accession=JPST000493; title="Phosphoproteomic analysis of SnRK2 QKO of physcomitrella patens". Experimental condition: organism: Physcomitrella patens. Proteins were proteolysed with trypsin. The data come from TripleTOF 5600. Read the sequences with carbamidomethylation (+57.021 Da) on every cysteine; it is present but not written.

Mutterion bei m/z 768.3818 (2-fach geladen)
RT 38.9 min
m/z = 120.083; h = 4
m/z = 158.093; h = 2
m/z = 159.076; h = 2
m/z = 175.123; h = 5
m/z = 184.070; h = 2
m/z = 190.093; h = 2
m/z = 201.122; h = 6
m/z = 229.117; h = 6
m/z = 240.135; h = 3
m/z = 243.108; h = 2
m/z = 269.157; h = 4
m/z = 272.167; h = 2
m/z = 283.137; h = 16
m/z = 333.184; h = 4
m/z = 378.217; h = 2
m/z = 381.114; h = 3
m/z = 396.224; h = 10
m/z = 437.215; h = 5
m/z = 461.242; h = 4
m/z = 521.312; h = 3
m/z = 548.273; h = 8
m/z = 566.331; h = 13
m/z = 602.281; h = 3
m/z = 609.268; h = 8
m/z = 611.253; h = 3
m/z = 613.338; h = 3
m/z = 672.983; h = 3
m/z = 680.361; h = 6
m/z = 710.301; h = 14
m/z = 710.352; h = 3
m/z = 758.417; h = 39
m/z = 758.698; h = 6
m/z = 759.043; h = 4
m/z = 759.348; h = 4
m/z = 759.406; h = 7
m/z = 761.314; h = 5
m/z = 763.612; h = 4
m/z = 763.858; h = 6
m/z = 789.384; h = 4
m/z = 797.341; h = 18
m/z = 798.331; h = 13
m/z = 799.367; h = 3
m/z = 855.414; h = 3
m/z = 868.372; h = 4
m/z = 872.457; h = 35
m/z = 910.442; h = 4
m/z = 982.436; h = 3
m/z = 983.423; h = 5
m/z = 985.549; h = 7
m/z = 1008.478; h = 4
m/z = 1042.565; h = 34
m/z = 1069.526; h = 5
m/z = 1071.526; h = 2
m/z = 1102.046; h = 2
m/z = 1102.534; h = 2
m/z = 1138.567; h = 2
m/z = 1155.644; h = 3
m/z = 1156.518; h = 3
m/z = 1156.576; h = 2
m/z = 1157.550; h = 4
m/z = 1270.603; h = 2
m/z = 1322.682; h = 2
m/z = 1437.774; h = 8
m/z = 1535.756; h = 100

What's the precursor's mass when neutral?
It comes to 1534.749 Da, via (m/z − 1.00728) × 2.

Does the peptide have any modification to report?
Yes. The peptide carries the following: phosphorylation on S3.

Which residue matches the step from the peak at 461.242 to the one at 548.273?
It works out to 87.031, which fits serine (S) (residue mass 87.032).

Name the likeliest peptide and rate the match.
VNS(ph)IGINPLSQGTR
Posterior probability: 99%
Alternative assignments: none

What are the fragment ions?
mz,ion
158.093,y1-17
283.137,b3-98
333.184,y3
381.114,b3
396.224,b4-98
461.242,y4
548.273,y5
566.331,b6-98
680.361,b7-98
758.417,y7
761.314,b7-17
872.457,y8
985.549,y9
1042.565,y10
1155.644,y11
1535.756,parent